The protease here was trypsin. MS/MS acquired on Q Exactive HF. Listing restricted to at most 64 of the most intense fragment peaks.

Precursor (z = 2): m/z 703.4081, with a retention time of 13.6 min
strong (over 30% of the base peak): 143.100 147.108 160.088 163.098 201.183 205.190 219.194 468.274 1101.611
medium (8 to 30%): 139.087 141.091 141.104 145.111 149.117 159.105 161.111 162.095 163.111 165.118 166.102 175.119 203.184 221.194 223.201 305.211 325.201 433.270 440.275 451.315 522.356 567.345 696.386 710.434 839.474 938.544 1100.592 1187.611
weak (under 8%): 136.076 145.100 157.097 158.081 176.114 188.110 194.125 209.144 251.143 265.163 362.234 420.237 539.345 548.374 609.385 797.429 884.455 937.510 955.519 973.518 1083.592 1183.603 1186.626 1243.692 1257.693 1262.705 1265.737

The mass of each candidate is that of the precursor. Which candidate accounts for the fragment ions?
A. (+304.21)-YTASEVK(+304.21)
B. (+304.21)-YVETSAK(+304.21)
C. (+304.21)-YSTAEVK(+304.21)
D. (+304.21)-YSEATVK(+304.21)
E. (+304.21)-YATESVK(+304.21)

Answer: B

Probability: 0.99
Fragment ions: 468.274 b1, 451.315 y1, 305.211 intact tag, 567.345 b2, 938.544 y6, 696.386 b3, 440.275 a1, 839.474 y5, 522.356 y2, 710.434 y4, 609.385 y3, 420.237 y5++, 797.429 b4, 884.455 b5, 136.076 Imm-Y, 539.345 a2